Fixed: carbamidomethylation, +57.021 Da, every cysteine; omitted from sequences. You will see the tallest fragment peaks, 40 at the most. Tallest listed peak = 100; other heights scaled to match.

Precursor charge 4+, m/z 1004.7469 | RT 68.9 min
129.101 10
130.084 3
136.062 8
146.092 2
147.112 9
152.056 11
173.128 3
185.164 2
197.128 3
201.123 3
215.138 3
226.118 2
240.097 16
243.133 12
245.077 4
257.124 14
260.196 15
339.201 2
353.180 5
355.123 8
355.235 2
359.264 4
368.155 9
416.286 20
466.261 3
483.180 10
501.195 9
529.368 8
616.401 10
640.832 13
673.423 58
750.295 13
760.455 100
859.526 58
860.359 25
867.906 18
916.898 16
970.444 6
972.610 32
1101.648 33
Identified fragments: 147.11 y1, 260.20 y2, 359.26 y3, 416.29 y4, 529.37 y5, 616.40 y6, 673.42 y7, 760.46 y8, 859.53 y9, 972.61 y10, 1101.65 y11, 750.30 b6, 860.36 b14^2, 916.90 b15^2, 129.10 y1-H2O, 130.08 y1-NH3, 867.91 b15-H3PO4^2, 173.13 internal SI-CO, 201.12 internal SI, 215.14 internal IE-CO, 243.13 internal IE, 245.08 internal DE, 257.12 internal QQ, 355.24 internal QLI, 501.20 internal EQQD
Sequences that fit:
1) ANS[Phospho]HFIEEQQAQQQLIVEQQDEQLELVSGSIGVLK (highly likely)
Molecular formula: C170H276N47O63P; Precursor mass error: +0.2 ppm; Intensity explained: 83%; Cleavages seen: 14 of 34; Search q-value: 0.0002; Protein: Syntaxin-6 (STX6, O43752); Position in protein: 150-184; Precursor neutral mass: 4014.958 Da; Stretches of unproven order: A1-I6, E7-Q14, I16-L24

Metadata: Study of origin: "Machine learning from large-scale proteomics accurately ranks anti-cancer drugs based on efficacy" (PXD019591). The sample originates from Homo sapiens. Sample details: material: cancer cell line. Cleaved with trypsin. These spectra were measured on Q Exactive Plus.